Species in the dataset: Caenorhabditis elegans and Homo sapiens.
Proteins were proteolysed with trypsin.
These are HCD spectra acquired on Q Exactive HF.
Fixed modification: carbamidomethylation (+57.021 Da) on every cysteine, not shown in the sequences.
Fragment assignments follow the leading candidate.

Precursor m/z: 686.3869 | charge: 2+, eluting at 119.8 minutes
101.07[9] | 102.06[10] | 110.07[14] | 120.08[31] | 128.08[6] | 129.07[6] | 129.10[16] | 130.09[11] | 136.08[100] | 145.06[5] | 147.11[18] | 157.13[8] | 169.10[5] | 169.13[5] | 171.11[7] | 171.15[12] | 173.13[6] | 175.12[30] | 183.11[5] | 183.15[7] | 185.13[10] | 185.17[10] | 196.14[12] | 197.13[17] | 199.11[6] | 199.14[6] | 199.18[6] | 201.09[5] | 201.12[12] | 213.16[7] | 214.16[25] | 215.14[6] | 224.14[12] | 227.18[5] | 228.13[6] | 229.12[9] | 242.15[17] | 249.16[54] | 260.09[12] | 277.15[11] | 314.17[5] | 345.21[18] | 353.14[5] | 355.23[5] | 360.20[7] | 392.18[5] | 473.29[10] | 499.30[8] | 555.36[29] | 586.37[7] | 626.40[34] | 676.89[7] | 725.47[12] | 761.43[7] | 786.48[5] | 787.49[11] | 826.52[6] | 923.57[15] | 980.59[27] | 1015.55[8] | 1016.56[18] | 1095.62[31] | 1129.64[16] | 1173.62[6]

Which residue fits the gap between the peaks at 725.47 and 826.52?
gap=101.05; residue=threonine (T); residue mass=101.05

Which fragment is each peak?
136.08 immonium Y
249.16 a2
626.40 y6
1095.62 y11
175.12 y1
555.36 y5
980.59 y10
923.57 y9
725.47 y7
201.12 TV internal
277.15 b2
229.12 LD internal
171.11 VA internal
199.11 PT internal
199.18 LL-CO internal
826.52 y8
173.13 TV-CO internal
183.11 TV-H2O internal
392.18 b3
169.10 AP internal
227.18 LL internal

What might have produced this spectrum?
YLDGPTVAPGLLR (confident, 99%)

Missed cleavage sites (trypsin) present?
None.

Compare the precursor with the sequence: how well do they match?
Error in ppm: +2.5 (calculated m/z 686.3852).

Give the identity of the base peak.
The peak at m/z 136.08 comes from immonium Y, that is, the immonium ion of tyrosine.

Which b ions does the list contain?
b2 and b3.